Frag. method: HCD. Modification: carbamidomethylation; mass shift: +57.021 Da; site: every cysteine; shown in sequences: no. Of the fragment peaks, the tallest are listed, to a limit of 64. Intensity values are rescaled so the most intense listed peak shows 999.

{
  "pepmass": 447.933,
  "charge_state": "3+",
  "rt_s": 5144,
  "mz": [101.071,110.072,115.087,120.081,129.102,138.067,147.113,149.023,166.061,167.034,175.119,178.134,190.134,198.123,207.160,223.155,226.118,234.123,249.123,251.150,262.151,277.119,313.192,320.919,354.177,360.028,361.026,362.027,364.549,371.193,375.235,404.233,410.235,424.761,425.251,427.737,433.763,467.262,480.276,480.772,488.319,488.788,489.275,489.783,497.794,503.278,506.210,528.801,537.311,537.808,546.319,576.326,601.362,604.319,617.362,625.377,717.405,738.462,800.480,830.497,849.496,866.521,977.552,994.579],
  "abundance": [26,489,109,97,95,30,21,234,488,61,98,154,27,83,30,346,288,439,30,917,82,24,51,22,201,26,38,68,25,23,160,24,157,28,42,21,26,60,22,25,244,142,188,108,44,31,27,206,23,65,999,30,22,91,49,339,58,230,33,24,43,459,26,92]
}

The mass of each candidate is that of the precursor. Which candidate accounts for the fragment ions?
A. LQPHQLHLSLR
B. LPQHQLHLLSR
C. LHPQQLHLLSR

Option: C; peptide: LHPQQLHLLSR. Matched b and y ions per candidate: 11 for A, 12 for B and 16 for C.

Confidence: 0.99
Matched peaks: imm. Q 101.07; imm. H 110.07; y1+ 175.12; internal-PQ-CO 198.12; a2+ 223.16; internal-PQ 226.12; b2+ 251.15; y2+ 262.15; y5++ 313.19; internal-PQQ 354.18; y9+++ 364.55; y3+ 375.24; y10+++ 410.24; y7-H2O++ 424.76; y7-NH3++ 425.25; b7++ 427.74; y7++ 433.76; internal-PQQL 467.26; y4+ 488.32; y8-H2O++ 488.79; y8-NH3++ 489.28; y8++ 497.79; y9-H2O++ 537.31; y9-NH3++ 537.81; y9++ 546.32; a5+ 576.33; b5+ 604.32; y5+ 625.38; b6+ 717.41; y6+ 738.46; y7-NH3+ 849.50; y7+ 866.52; y8-NH3+ 977.55; y8+ 994.58